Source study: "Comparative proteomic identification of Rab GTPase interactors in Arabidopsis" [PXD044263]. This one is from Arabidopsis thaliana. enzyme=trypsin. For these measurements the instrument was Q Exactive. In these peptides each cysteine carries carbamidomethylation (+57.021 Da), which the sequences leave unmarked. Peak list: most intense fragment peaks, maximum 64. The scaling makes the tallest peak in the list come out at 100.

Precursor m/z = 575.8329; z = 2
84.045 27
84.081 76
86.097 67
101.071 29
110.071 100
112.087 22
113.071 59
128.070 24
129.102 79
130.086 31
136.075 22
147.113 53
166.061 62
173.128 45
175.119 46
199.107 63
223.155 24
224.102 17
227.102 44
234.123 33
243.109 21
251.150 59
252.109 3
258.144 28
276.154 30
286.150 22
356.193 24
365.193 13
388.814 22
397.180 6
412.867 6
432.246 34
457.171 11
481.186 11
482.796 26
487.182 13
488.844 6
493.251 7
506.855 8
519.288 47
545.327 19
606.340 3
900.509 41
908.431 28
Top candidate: IHNQLIGVEK
How sure: firm, 99%
Mods: none
Mass error: +0.6 ppm
Explained intensity: 56%
Bond coverage: 8 of 9
Observed mass: 1149.651 Da
Order not fixed by the main ion series: G7-V8
Fragment ions:
84.045 27 imm. E-H2O
84.081 76 imm. K-NH3
86.097 67 imm. L/I
101.071 29 imm. Q
110.071 100 imm. H
112.087 22 none
113.071 59 none
128.070 24 none
129.102 79 y1-H2O
130.086 31 y1-NH3
136.075 22 none
147.113 53 y1
166.061 62 none
173.128 45 none
175.119 46 none
199.107 63 none
223.155 24 a2
224.102 17 none
227.102 44 none
234.123 33 none
243.109 21 none
251.150 59 b2
252.109 3 none
258.144 28 y2-H2O
276.154 30 y2
286.150 22 none
356.193 24 int. NQL
365.193 13 b3
388.814 22 none
397.180 6 none
412.867 6 none
432.246 34 y4
457.171 11 none
481.186 11 none
482.796 26 none
487.182 13 none
488.844 6 none
493.251 7 b4
506.855 8 none
519.288 47 y9++
545.327 19 y5
606.340 3 b5
900.509 41 y8
908.431 28 none